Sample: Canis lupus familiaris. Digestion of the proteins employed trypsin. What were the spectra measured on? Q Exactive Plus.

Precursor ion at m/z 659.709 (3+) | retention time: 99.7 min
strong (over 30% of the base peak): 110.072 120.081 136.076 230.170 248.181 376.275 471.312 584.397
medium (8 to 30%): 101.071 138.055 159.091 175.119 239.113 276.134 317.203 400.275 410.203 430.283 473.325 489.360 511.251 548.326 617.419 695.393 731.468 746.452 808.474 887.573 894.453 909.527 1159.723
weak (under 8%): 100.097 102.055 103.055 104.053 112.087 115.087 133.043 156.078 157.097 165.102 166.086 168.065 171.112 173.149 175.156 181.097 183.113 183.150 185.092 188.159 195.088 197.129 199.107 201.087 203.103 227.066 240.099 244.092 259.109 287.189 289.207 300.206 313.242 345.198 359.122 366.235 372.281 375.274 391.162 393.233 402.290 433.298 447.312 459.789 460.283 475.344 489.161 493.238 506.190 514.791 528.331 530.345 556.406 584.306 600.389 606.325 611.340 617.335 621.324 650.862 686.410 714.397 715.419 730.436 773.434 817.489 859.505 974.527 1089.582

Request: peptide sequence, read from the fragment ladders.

Since the precursor at m/z 659.709 has charge 3+, its neutral mass is 1976.105 Da.

Starting from water plus a proton (19.018), the y series reads from the C-terminus:
y1 376.275: +357.257 = K(+229.16)
y2 489.360: +113.085 = L/I
y3 617.419: +128.059 = Q
y4 746.452: +129.033 = E
y5 817.489: +71.037 = A
Intact peptide (MH+) less the final y ion: 1159.62 = a gap of unknown composition

b ladder as read from the N-terminus, with a proton (1.007) as the base:
b1 287.189: +286.182 = G with the terminal +229.16
b2 400.275: +113.086 = L/I
b3 471.312: +71.037 = A
b4 584.397: +113.085 = L/I
b5 731.468: +147.071 = F
b? 1089.582: +358.114 = a gap of unknown composition

The complement of y 817.489 lies 71.05 from b 1089.582: A

From these steps alone: [TMT6plex]-GLALF<gap 358.114>AAEQLK[TMT6plex]. I and L are not distinguished.

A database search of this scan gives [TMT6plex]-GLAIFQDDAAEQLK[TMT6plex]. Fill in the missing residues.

358.114 Da is QDD, whose residues add up to 358.112.
The whole peptide comes to 1976.098 Da, against 1976.105 measured.

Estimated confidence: 99%
What each peak is: y1 = 376.275, whole tag = 230.170, imm. F = 120.081, b4 = 584.397, b3 = 471.312, y2 = 489.360, b5 = 731.468, imm. Q = 101.071, b2 = 400.275, y3 = 617.419, y4 = 746.452, b8 = 1089.582, y5 = 817.489, internal-FQDD = 506.190, b1 = 287.189, imm. E = 102.055, internal-FQD = 391.162, y3-NH3 = 600.389, internal-QDD = 359.122, a2 = 372.281